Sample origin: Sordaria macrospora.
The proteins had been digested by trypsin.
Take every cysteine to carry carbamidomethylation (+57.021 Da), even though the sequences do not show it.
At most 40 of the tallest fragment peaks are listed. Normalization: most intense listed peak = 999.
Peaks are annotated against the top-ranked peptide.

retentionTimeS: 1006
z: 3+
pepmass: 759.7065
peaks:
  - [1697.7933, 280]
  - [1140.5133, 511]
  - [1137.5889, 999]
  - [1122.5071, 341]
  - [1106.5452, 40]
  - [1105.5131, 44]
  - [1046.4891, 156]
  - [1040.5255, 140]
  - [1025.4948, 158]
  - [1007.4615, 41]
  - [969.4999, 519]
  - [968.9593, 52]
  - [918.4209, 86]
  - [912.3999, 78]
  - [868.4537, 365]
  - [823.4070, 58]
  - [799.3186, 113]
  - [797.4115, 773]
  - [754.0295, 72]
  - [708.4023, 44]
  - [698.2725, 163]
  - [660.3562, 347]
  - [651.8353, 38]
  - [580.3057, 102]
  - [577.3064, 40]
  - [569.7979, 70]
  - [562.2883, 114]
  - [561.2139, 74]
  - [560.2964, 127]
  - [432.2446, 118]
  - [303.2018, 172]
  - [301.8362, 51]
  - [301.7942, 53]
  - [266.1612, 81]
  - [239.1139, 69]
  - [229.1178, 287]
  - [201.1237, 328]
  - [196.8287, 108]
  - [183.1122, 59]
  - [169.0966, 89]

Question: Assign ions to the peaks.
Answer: 1137.5889 -> y11, 797.4115 -> y7, 969.4999 -> y9, 1140.5133 -> b10, 868.4537 -> y8, 660.3562 -> y6, 1122.5071 -> b10-H2O, 201.1237 -> a2, 229.1178 -> b2, 1697.7933 -> y16, 303.2018 -> y3, 1025.4948 -> b9, 1040.5255 -> y10, 560.2964 -> y11-H2O++, 432.2446 -> y4, 580.3057 -> b5, 169.0966 -> internal-PA, 266.1612 -> internal-HK, 754.0295 -> parent-NH3+++, 239.1139 -> internal-TH, 708.4023 -> b6, 577.3064 -> internal-PATAHV

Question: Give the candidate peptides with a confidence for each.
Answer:
1) EVLTHKDSDDPATAHVEEGVK (0.99)